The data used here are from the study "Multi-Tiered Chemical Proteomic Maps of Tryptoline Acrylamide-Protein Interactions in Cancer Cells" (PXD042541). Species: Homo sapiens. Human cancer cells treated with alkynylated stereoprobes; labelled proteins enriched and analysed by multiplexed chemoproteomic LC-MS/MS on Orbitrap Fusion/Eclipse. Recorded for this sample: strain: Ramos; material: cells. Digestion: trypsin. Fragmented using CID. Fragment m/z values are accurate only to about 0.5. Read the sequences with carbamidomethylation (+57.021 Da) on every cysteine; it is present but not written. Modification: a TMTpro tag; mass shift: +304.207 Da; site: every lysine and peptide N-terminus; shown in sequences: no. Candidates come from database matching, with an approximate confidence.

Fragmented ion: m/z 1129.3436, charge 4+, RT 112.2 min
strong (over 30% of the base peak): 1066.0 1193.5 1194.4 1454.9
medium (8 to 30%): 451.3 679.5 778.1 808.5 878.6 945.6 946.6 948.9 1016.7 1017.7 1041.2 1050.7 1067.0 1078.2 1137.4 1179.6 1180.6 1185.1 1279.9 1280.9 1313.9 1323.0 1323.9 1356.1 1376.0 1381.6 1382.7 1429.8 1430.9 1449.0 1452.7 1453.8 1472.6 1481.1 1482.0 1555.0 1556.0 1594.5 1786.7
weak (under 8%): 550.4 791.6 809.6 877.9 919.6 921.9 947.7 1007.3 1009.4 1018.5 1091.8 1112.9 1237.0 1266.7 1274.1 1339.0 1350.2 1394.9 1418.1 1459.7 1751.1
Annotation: {"y1 +K": 451.3, "y3 +EV": 679.5, "y4 +E": 808.5, "y5 +H": 945.6, "y6 +A": 1016.7, "y11": 1555.0, "y11²⁺": 778.1, "y16²⁺": 1066.0, "y19³⁺ +SKL": 921.9, "y23³⁺": 1041.2, "b5": 919.6, "b6 +M": 1050.7, "b7 +E": 1179.6, "b8 +S": 1266.7, "b9 +Q": 1394.9, "b16²⁺": 1193.5, "b21²⁺": 1481.1, "y4 iso1": 809.6, "y5 iso1": 946.6, "y6 iso1": 1017.7, "b7 iso1": 1180.6, "y11 iso1": 1556.0}
Proposed sequence: SWVNQMESQTGEASKLPYDVTPEQALAHEEVK (prob. 0.99)
PTMs: only the fixed ones | Elemental formula: C180[13C]21H316N44[15N]6O64S | Monoisotopic mass: 4513.3257 Da | Mass error: +4.3 ppm | Share of listed intensity explained: 38% | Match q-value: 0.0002 | Precursor neutral mass: 4513.345 Da | Residues the ladder does not order: S1-Q5, T10-A13, S14-L16, P17-T21, P22-L26, E30-V31